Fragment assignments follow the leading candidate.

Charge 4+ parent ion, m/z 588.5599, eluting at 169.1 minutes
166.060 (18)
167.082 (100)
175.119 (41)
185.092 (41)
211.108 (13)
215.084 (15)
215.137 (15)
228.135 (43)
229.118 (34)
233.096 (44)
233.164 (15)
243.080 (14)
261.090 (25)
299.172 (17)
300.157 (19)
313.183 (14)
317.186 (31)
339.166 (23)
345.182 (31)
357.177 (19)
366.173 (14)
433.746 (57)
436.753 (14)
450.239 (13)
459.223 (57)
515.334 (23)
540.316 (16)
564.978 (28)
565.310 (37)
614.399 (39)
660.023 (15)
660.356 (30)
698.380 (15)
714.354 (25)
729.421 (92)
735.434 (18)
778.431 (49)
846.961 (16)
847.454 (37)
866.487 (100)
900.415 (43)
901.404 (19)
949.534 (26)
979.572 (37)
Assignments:
175.119: y1
515.334: y4
614.399: y5
729.421: y6
866.487: y7
433.746: y7^2+
979.572: y8
778.431: y14^2+
846.961: y15^2+
564.978: y15^3+
660.023: y18^3+
261.090: b2
243.080: b2-H2O
233.096: a2
228.135: internal-IN
229.118: internal-ID
300.157: internal-IDA
565.310: y15^3+ 13C
660.356: y18^3+ 13C
ID: EMIDAVHSYGGIVLHDVINIR (very strong)
Elemental formula: C104H167N29O31S | Calculated monoisotopic mass: 2350.2104 Da | Precursor error: +0.1 ppm | Intensity explained: 53% | Cleavages seen: 10 of 20 | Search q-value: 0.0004 | From protein: 2-nitropropane dioxygenase (nppD, Q1LRW8) | Protein's organism: Cupriavidus metallidurans | Neutral mass: 2350.210 Da | Order taken from the database: E1-M2, D4-V6, S8-V13, I18-I20

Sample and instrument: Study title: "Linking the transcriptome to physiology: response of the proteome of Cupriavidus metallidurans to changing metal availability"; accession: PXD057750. The biological material was derived from Cupriavidus metallidurans CH34. Recorded for this sample: medium: Tris-buffered mineral salt medium with sodium gluconate. The digest was prepared with trypsin. Measured on Orbitrap Exploris 480 (HCD).